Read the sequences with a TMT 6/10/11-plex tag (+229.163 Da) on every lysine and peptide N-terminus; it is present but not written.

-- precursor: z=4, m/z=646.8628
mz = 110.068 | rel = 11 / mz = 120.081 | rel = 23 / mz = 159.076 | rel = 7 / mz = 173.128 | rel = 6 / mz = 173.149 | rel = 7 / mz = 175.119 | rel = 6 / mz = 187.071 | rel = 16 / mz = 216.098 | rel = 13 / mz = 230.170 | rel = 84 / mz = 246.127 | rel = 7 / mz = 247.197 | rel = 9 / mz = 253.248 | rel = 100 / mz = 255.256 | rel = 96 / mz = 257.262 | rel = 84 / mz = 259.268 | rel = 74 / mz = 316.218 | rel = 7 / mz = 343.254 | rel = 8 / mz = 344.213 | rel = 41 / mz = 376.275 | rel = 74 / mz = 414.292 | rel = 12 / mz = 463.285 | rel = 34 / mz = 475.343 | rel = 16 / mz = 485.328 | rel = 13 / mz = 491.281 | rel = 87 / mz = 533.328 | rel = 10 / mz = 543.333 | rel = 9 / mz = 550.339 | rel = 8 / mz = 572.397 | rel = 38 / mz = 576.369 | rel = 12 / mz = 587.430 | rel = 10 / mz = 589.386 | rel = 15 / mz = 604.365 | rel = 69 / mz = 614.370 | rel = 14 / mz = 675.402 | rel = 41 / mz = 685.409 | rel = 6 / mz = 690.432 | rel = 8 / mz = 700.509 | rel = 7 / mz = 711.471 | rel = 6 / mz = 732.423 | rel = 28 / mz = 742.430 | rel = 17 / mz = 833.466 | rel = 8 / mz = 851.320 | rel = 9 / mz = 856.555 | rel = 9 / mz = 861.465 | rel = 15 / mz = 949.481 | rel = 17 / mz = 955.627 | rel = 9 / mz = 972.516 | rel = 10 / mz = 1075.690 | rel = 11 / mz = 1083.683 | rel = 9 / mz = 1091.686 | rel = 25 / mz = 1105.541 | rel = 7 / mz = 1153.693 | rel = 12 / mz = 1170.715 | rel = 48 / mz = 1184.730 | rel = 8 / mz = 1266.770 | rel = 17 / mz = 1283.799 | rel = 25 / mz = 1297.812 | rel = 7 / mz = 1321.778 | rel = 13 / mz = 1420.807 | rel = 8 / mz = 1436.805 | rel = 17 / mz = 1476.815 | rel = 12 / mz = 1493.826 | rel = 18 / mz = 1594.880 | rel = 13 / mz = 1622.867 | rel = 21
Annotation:
376.275 y1+
475.343 y2+
572.397 y3+
1153.693 y8+
1266.770 y9+
344.213 b1+
491.281 b2+
604.365 b3+
675.402 b4+
732.423 b5+
861.465 b6+
1105.541 b8+
711.471 y4-NH3+
316.218 a1+
463.285 a2+
576.369 a3+
833.466 a6+
120.081 imm. F
230.170 whole tag
Possible peptides:
1. NFLAGEEDNVIS[Dehydrated]QVERPVK: tentative
2. NFLAGEEDNVISQVE[Dehydrated]RPVK: speculative
The site of the modification is ambiguous.

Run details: The sample was obtained from Lathyrus oleraceus subsp. oleraceus. Conditions of this sample: material: seed protein isolate. The proteins underwent trypsin digestion. Data were collected on Q Exactive.